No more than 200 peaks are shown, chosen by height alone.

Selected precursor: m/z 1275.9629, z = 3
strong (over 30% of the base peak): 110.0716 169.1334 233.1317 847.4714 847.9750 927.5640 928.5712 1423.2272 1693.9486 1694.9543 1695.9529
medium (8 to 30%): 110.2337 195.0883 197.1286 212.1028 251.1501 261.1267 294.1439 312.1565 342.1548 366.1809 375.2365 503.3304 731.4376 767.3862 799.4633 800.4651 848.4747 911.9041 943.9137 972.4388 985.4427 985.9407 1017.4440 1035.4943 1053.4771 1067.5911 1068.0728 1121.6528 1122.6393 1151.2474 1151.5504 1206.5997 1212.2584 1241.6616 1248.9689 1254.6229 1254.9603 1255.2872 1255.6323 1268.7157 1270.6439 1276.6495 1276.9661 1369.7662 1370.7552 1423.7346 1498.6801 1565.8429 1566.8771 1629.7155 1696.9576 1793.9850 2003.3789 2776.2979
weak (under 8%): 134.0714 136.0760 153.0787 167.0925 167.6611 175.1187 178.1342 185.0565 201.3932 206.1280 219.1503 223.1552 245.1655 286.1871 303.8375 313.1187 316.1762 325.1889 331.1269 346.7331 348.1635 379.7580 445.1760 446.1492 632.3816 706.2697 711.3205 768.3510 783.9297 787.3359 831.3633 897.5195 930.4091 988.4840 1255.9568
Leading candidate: M[Oxidation]LDSGADYLHLDVMDGHFVPNITFGHPVVESLRK
Confidence in the match: 90%
Also possible: -
Precursor mass error: +0.4 ppm
Share of listed intensity explained: 57%
Bonds covered: 14 of 33
Precursor neutral mass: 3824.867 Da
Residues the ladder does not order: M1-L2, D3-D7, Y8-D15, G16-H17, P20-I22, G25-H26, S31-K34
Assigned peaks:
- y4+, 503.3304
- y5+ +E, 632.3816
- y6+ +V, 731.4376
- y8+ +PV, 927.5640
- y10+ +GH, 1121.6528
- y11+ +F, 1268.7157
- y12+ +T, 1369.7662
- y15+ +PNI, 1693.9486
- y15++, 847.4714
- y19++, 1067.5911
- b2+ +M[Oxidation]L, 261.1267
- b7+, 706.2697
- b17++, 943.9137
- b18++ +F, 1017.4440
- b27++, 1498.6801
- y2-NH3+, 286.1871
- b2-CH4SO+, 197.1286
- b3-CH4SO+, 312.1565
- b4-H2O+, 445.1760
- a2+, 233.1317
- a3+, 348.1635
- internal GH-CO, 167.0925
- internal GH, 195.0883
- internal PN, 212.1028
- internal LH-CO, 223.1552
- internal LH, 251.1501
- internal PNI, 325.1889
- internal DSGA, 331.1269
- internal GHF, 342.1548
- internal HLD, 366.1809
- H immonium, 110.0716
- Y immonium, 136.0760
- y15++ isotope, 847.9750
- y15++ 2nd isotope, 848.4747
- y8+ isotope, 928.5712
- y15+ isotope, 1694.9543
- y15+ 2nd isotope, 1695.9529
- y15+ 3rd isotope, 1696.9576

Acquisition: Source species: Homo sapiens. Peptides were produced with trypsin as the protease. Fragment ions were generated by HCD.